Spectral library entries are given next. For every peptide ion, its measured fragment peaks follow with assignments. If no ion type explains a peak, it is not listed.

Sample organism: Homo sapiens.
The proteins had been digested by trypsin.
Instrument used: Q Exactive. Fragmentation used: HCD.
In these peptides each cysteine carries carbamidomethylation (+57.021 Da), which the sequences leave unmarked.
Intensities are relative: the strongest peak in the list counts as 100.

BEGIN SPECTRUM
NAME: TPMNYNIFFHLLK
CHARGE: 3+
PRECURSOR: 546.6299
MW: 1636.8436
917.555 [8.9] y7;
804.484 [31.1] y6;
721.311 [25.8] b6;
657.412 [31.0] y5;
620.254 [8.7] internal PMNYN;
607.260 [9.4] b5;
432.208 [13.6] internal FFH;
398.220 [18.2] internal FHL;
373.286 [10.3] y3;
285.136 [8.3] internal FH;
278.116 [11.8] internal NY;
260.203 [10.5] y2;
199.112 [14.2] b2;
171.115 [24.7] a2;
147.114 [30.0] y1;
136.077 [31.7] immonium Y;
130.087 [18.3] y1-NH3;
129.103 [23.7] y1-H2O;
120.082 [100.0] immonium F
END SPECTRUM
Posterior probability: 99%